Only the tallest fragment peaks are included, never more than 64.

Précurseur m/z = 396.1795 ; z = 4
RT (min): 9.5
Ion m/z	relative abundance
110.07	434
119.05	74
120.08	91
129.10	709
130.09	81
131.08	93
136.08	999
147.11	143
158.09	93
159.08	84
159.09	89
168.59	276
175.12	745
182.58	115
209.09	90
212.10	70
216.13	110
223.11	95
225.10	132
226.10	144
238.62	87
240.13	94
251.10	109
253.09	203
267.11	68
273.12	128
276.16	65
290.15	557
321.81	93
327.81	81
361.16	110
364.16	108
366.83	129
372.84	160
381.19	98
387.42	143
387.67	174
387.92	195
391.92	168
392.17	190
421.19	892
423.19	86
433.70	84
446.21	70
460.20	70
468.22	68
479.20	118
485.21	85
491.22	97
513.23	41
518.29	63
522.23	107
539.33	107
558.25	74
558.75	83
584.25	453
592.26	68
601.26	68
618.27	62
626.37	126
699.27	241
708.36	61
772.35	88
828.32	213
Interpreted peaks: 110.07 imm H, 131.08 SA-CO internal, 136.08 imm Y, 158.09 y1-NH3, 159.08 SA internal, 175.12 y1, 182.58 b3-NH3^2+, 216.13 a2, 225.10 HS internal, 226.10 b4-NH3^2+, 253.09 DH internal, 273.12 y2-NH3, 290.15 y2, 364.16 b3-NH3, 381.19 b3, 391.92 precursor-NH3^4+, 392.17 precursor-NH3^4+ isotope, 421.19 y3, 433.70 b8-NH3^2+, 460.20 SKED internal, 468.22 b4, 485.21 y12^3+, 491.22 b9-NH3^2+, 513.23 y8-H2O^2+, 522.23 y8^2+, 584.25 y4, 592.26 y10-H2O^2+, 601.26 y10^2+, 699.27 y5, 828.32 y6
Peptide: KDHSASKEDYMDR
Confidence in the match: 99%
Runners-up: none
Modifications: none
Chemical formula: C64H100N20O25S
Calculated mass: 1580.6889 Da
Precursor mass error: -0.0 ppm
Cleavages seen: 10 of 12
From protein: mRNA (2'-O-methyladenosine-N(6)-)-methyltransferase (PCIF1, Q9H4Z3)
Position in protein: 325-337

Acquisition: The sample was prepared from Homo sapiens. Sample conditions: strain: LoVo. Digestion was done with trypsin. Method used for fragmentation: HCD.